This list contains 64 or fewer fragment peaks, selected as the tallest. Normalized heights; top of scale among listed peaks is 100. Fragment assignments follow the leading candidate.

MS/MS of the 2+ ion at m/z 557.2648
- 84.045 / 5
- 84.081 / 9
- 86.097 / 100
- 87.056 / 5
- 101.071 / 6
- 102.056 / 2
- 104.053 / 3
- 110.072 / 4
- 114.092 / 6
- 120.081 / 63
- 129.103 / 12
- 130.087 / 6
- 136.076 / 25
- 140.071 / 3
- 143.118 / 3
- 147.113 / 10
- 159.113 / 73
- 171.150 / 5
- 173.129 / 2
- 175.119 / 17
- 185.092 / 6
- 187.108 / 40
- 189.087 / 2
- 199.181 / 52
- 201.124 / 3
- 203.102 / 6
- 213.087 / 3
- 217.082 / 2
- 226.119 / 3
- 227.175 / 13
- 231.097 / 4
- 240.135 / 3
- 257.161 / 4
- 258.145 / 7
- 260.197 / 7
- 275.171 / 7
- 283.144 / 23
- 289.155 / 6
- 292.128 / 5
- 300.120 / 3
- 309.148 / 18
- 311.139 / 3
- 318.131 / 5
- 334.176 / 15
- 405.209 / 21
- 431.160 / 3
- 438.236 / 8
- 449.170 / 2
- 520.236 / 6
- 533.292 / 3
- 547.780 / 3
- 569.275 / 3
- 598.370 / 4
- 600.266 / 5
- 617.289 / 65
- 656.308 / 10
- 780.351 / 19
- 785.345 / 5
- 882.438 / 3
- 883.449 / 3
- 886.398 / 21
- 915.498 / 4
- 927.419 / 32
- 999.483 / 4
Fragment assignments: 175.12 -> y(1); 405.21 -> y(3); 520.24 -> y(4); 617.29 -> y(5); 309.15 -> y(5)++; 780.35 -> y(6); 927.42 -> y(7); 187.11 -> b(2); 334.18 -> b(3); 600.27 -> y(5)-NH3; 159.11 -> a(2); 185.09 -> int. PD-CO; 189.09 -> int. DT-CO; 203.10 -> int. TE-CO; 213.09 -> int. PD; 217.08 -> int. DT; 231.10 -> int. TE; 283.14 -> int. FY-CO; 311.14 -> int. FY; 84.05 -> immonium E-H2O; 102.06 -> immonium E; 120.08 -> immonium F; 136.08 -> immonium Y
Top candidate: SVFYPDTER (confidence 99%)
Mods: none
Formula: C50H72N12O17
Calculated monoisotopic mass: 1112.5138 Da
Precursor mass error: +1.1 ppm
Explained intensity: 56%
Cleavages seen: 6 of 8
Protein's organism: Myxococcus xanthus
Neutral mass: 1112.515 Da
Residues whose order the peaks leave open: S1-V2, T7-E8
Probably mixed in: LLTESMYQK (2+, m/z 556.79): 147.11 -> y(1); 227.18 -> b(2); 275.17 -> y(2); 438.24 -> y(3); 569.28 -> y(4); 656.31 -> y(5); 785.35 -> y(6); 886.40 -> y(7); 999.48 -> y(8)

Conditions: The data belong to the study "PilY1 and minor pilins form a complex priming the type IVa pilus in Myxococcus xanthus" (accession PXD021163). Sample: Myxococcus xanthus DK 1622. Recorded for this sample: strain: DK1622 derivative. The protease here was trypsin. The measurements were made on Q Exactive.